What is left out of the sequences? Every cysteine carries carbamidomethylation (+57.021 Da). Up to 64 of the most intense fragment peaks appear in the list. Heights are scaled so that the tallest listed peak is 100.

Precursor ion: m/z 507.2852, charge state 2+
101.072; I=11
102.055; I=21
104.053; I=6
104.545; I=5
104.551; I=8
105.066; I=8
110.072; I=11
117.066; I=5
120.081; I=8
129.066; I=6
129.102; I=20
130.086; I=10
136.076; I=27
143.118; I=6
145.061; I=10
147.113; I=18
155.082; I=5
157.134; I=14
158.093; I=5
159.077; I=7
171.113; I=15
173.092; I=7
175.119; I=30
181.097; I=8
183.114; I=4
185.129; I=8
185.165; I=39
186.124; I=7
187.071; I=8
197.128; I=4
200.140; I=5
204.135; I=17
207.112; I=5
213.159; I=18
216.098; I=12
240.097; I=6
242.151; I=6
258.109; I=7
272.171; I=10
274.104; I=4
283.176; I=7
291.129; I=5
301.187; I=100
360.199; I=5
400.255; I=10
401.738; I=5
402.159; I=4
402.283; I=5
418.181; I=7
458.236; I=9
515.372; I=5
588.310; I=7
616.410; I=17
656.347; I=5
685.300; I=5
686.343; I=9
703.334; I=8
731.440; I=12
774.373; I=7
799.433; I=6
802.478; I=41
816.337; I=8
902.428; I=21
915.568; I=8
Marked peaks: 147.11 [y1 +K], 204.14 [y2 +G], 301.19 [y3 +P], 400.26 [y4 +V], 145.06 [b2 +SG], 274.10 [b3 +E], 402.16 [b4 +Q], 129.10 [y1-H2O], 130.09 [y1-NH3], 186.12 [y2-H2O], 283.18 [y3-H2O], 117.07 [a2], 101.07 [imm(Q)], 102.06 [imm(E)]
Ranked matches:
#1 SGEQVLVPGK	99%
PTMs: none
Formula: C44H76N12O15
Theoretical neutral mass: 1012.5553 Da
Precursor mass error: +0.5 ppm
Matched intensity: 33%
Protein match: Integration host factor subunit beta (ihfB, A0ABR4RD48)
Residues: 66-75
Measured neutral mass: 1012.556 Da
Stretches of unproven order: S1-G2, V5-L6
Probably mixed in: IGAADDLAGGR [z=2] - 171.11 [b2], 175.12 [y1], 242.15 [b3], 360.20 [y4], 588.31 [y6], 703.33 [y7], 774.37 [y8], 902.43 [y10]

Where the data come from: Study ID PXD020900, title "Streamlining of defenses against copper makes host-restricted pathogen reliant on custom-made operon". The sample analysed here came from Bordetella bronchiseptica. The sample was digested using trypsin. Instrument = Q Exactive.